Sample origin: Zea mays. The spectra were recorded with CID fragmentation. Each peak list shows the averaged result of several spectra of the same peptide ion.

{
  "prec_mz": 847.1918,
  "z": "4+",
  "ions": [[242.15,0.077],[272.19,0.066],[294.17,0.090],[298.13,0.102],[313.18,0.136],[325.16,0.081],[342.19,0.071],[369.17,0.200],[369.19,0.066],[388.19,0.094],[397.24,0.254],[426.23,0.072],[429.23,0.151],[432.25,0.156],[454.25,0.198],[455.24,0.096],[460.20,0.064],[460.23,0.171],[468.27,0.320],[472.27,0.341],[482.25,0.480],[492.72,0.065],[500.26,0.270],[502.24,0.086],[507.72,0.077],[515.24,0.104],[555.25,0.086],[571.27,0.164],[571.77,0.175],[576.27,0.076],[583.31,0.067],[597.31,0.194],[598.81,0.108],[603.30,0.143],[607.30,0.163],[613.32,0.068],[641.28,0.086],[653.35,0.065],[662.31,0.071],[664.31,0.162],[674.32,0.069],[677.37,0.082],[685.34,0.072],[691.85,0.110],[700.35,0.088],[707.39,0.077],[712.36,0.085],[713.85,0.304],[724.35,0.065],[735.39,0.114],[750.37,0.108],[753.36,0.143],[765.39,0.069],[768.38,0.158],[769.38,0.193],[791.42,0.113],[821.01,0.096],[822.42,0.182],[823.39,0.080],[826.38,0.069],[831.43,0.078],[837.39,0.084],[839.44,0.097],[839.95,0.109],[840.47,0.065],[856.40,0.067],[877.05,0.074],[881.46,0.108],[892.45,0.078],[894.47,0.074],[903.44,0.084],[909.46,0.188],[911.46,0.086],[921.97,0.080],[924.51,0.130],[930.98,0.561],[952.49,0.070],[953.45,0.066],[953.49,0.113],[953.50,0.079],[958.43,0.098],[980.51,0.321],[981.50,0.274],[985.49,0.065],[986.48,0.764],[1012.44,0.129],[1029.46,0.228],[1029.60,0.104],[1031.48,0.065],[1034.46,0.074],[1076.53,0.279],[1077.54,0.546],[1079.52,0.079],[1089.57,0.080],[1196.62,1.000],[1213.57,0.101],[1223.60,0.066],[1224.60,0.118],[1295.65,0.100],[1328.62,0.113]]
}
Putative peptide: NLSQQC(+57.02)LNALANVVPGLIGGSADLASSNM(+15.99)TLLK (prob. 90%)
Mods: carbamidomethylation on C6 and oxidation on M29; Theoretical neutral mass: 3384.7381 Da; Share of listed intensity explained: 22%; Bonds covered: 10 of 32
Peak annotations: y(6) 735.39, y(7) 822.42, y(8) 909.46, y(8)^2 455.24, y(9) 980.51, y(14)^2 712.36, y(19)^2 930.98, b(5) 571.27, b(8) 958.43, b(9) 1029.46, b(11) 1213.57, y(8)-NH3 892.45, y(10)-NH3 1076.53, y(19)-H2O^2 921.97, b(3)-NH3 298.13, b(7)-H2O 826.38, b(9)-NH3 1012.44, internal NVV 313.18, y(9)+i 981.50